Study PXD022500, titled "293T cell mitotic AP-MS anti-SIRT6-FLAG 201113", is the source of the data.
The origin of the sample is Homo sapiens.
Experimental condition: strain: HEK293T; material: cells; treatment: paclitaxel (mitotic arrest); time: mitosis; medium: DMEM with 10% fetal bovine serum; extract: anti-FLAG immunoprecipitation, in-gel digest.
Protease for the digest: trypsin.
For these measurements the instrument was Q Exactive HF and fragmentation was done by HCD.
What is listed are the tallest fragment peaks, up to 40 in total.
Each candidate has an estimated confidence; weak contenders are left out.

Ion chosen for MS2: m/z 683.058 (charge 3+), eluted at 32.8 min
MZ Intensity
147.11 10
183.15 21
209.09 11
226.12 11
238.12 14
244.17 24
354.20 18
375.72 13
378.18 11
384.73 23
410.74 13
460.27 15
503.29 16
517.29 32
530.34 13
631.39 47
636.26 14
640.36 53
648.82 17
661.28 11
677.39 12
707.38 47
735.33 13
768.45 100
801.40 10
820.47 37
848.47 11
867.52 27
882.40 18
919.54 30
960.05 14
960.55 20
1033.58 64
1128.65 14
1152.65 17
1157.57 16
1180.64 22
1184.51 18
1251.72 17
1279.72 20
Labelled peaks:
y1 147.11
y4 530.34
y5 631.39
y6 768.45
y6²⁺ 384.73
y7 867.52
y16²⁺ 960.05
b2 226.12
b6 707.38
b6²⁺ 354.20
b7 820.47
b7²⁺ 410.74
b8 919.54
b8²⁺ 460.27
b9 1033.58
b9²⁺ 517.29
b10 1180.64
b11 1279.72
b11²⁺ 640.36
y6-H2O²⁺ 375.72
a10 1152.65
a11 1251.72
precursor-NH3³⁺ 677.39
y16²⁺ 13C 960.55
Proposed peptide: [Carbamidomethyl]-APIRPDIVNFVHTNLRK
Confidence in the match: moderate
Observed mass: 2046.152 Da